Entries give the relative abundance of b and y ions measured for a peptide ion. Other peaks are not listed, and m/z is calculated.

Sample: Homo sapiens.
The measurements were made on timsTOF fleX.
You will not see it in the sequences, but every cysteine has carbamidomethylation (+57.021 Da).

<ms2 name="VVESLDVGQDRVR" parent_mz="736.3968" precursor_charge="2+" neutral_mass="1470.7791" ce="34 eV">
<productMz>1273.650 1198.606 1057.575 1042.505 927.478 829.464 742.398 730.395 643.330</productMz>
<rel>63 15 65 10 14 34 10 10 100</rel>
<assignment>"y11+" "b11+" "y9+" "b10+" "b9+" "y7+" "b7+" "y6+" "b6+"</assignment>
</ms2>

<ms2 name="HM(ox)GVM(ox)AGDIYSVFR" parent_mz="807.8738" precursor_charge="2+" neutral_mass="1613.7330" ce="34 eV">
<productMz>1477.681 1330.646 956.484 899.462 831.312 671.351 508.288</productMz>
<rel>45 29 54 76 26 34 100</rel>
<assignment>"y13+" "y12+" "y8+" "y7+" "b8+" "y5+" "y4+"</assignment>
</ms2>

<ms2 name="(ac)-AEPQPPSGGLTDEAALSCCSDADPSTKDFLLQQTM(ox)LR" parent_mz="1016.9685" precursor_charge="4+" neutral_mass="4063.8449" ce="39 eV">
<productMz>1576.749 1245.059 1201.543 847.451 536.286</productMz>
<rel>27 49 100 69 10</rel>
<assignment>"b16+" "y21++" "y20++" "y14++" "y4+"</assignment>
</ms2>

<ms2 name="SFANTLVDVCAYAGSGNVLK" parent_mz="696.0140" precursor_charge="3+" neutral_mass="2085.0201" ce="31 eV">
<productMz>1452.715 1178.551 1139.551 979.521 947.483 908.484 848.415 745.420 733.388 674.383 634.320 617.362 570.279 530.330 521.235 454.745 420.188 359.265 260.197</productMz>
<rel>15 17 4 28 14 18 17 100 21 60 31 22 18 10 21 41 9 16 26</rel>
<assignment>"y14+" "b11+" "y11+" "y10+" "b9+" "y9+" "b8+" "y8+" "b7+" "y7+" "b6+" "y6+" "y11++" "y5+" "b5+" "y9++" "b4+" "y3+" "y2+"</assignment>
</ms2>

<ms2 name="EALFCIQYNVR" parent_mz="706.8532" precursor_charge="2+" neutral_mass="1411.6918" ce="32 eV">
<productMz>1238.587 1212.619 1139.519 1099.535 1025.476 952.467 862.413 792.436 734.354 679.352 621.270 551.294 461.239 388.230 314.171</productMz>
<rel>7 7 20 45 19 57 21 24 39 100 38 66 38 40 41</rel>
<assignment>"b10+" "y9+" "b9+" "y8+" "b8+" "y7+" "b7+" "y6+" "b6+" "y5+" "b5+" "y4+" "b4+" "y3+" "b3+"</assignment>
</ms2>

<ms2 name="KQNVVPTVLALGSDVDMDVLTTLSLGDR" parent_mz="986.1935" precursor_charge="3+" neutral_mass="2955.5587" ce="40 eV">
<productMz>1534.778 1435.710 1422.795 1334.217 1320.683 1249.165 1194.620 1189.642 1163.715 1149.106 1098.583 1074.615 1050.631 1048.059 1046.036 991.517 989.494 979.594 975.547 953.975 941.983 884.469 868.922 866.509 862.463 818.949 761.435 761.415 718.359 711.901 660.367 654.388 610.872 582.361 569.341 547.283 537.811 525.819 490.300 470.272 460.251 347.167</productMz>
<rel>34 39 7 45 48 48 38 9 28 15 35 35 48 48 38 49 57 7 58 49 79 44 58 24 44 95 66 94 70 51 43 16 48 7 52 100 66 34 59 16 46 65</rel>
<assignment>"y14+" "y13+" "b14+" "b26++" "y12+" "b24++" "y23++" "y11+" "b11+" "b22++" "b21++" "y10+" "b10+" "b20++" "y20++" "b19++" "y19++" "b9+" "y9+" "y18++" "b18++" "b17++" "y16++" "b8+" "y8+" "b16++" "b15++" "y7+" "y13++" "b14++" "y6+" "b13++" "b12++" "b11++" "b5+" "y5+" "y10++" "b10++" "b9++" "b4+" "y4+" "y3+"</assignment>
</ms2>

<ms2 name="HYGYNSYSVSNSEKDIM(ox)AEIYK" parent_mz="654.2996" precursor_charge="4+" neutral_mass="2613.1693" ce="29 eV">
<productMz>998.486 990.467 972.385 946.951 885.353 883.459 865.419 821.903 772.369 728.853 722.289 680.284 671.832 635.257 628.316 623.340 552.303 521.214 486.696 361.648</productMz>
<rel>28 52 23 7 27 14 100 29 72 60 37 56 49 50 66 24 22 25 66 61</rel>
<assignment>"y8+" "y17++" "b8+" "y16++" "b7+" "y7+" "y15++" "y14++" "y13++" "y12++" "b6+" "b12++" "y11++" "b5+" "y10++" "y5+" "y4+" "b4+" "b8++" "b6++"</assignment>
</ms2>

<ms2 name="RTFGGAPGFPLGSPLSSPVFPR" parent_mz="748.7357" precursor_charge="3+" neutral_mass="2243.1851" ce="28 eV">
<productMz>1353.753 1256.700 1245.637 1158.605 1143.616 1101.584 1086.594 999.562 987.018 902.509 891.447 863.470 827.951 815.423 789.425 771.907 744.379 728.391 702.393 677.380 628.854 623.322 615.361 590.305 579.806 572.311 551.296 543.801 500.285 446.227 419.240 372.693</productMz>
<rel>26 14 57 35 36 39 20 100 39 28 70 20 68 15 34 44 21 58 37 86 44 39 20 23 45 72 72 23 85 37 11 55</rel>
<assignment>"y13+" "y12+" "b13+" "b12+" "y11+" "b11+" "y10+" "y9+" "b20++" "y8+" "b9+" "y17++" "y16++" "b17++" "y7+" "b16++" "b8+" "b15++" "y6+" "y13++" "y12++" "b13++" "y5+" "b6+" "b12++" "y11++" "b11++" "y10++" "y9++" "b9++" "y3+" "b8++"</assignment>
</ms2>